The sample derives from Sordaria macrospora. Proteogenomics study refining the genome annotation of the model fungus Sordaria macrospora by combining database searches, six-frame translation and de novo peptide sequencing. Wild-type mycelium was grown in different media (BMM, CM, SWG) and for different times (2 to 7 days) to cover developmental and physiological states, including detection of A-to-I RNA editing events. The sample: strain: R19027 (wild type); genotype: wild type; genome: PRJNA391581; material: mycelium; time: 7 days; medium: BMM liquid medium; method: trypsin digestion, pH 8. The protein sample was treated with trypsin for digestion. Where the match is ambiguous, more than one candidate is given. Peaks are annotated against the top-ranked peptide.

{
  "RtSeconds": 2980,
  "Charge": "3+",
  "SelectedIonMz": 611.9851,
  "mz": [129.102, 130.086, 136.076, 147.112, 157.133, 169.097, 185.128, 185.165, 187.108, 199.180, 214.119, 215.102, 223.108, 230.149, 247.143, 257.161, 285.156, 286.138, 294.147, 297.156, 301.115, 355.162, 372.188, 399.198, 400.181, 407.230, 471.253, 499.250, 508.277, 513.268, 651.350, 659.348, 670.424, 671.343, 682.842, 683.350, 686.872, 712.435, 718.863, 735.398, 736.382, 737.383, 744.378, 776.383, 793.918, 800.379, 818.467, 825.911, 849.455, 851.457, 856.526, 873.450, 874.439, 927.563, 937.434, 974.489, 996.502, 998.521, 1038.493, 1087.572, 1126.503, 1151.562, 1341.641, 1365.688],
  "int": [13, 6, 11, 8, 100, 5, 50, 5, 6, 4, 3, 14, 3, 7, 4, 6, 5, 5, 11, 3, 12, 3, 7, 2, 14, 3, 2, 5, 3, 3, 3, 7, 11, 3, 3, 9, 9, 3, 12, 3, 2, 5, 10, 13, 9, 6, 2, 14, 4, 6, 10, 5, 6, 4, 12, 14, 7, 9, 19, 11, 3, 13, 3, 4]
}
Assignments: 147.112 is y1 +K, 294.147 is y2 +M(+15.99), 407.230 is y3 +L, 508.277 is y4 +T, 671.343 is y5 +Y, 800.379 is y6 +E, 937.434 is y7 +H, 1038.493 is y8 +T, 1151.562 is y9 +I, 682.842 is y12^2 +GGV, 185.128 is b2 +AI, 129.102 is y1-H2O, 130.086 is y1-NH3, 230.149 is y2-CH4SO, 736.382 is y6-CH4SO, 974.489 is y8-CH4SO, 1087.572 is y9-CH4SO, 873.450 is y16-NH3^2, 157.133 is a2, 187.108 is int. VD-CO, 214.119 is int. GGV, 215.102 is int. VD, 285.156 is int. AGGV, 286.138 is int. VDA, 301.115 is int. DAGG, 136.076 is imm Y
Match: AIVDAGGVITHEYTLM(+15.99)K
How sure: near certain, 99%
Monoisotopic mass: 1832.9342 Da
Error: -0.4 ppm
Share of listed intensity explained: 60%
Cleavages seen: 11 of 16
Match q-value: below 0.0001
Protein's organism: Sordaria macrospora
Observed mass: 1832.933 Da